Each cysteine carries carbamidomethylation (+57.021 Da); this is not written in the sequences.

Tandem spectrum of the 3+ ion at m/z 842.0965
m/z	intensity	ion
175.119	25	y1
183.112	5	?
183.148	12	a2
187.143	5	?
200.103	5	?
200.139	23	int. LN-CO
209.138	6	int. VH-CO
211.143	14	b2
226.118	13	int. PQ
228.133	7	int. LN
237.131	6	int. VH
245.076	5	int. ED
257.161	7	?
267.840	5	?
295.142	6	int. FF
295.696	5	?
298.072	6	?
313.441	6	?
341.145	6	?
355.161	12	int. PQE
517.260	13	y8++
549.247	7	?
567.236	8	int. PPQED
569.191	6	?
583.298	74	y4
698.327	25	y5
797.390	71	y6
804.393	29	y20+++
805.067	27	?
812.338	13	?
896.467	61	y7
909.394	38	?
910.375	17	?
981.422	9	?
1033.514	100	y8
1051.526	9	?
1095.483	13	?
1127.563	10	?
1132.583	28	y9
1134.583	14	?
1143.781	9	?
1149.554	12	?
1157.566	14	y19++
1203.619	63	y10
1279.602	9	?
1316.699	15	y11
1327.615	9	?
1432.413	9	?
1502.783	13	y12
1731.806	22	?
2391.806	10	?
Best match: LPPQEDLNDWIAVHVVDFFNR, probable
PTMs: none; Calculated monoisotopic mass: 2523.2547 Da; Matched intensity: 69%; Bond coverage: 12 of 20; Observed mass: 2523.268 Da; Stretches of unproven order: P3-D9, F18-N20

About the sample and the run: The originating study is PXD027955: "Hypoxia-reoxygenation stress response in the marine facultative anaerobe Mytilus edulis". Source organism: Mytilus edulis. Sample conditions: material: digestive gland mitochondria; extract: phosphoprotein enrichment; treatment: hypoxia-reoxygenation (10 min anoxia, 15 min reoxygenation). The digesting enzyme was trypsin. Data acquired on Q Exactive.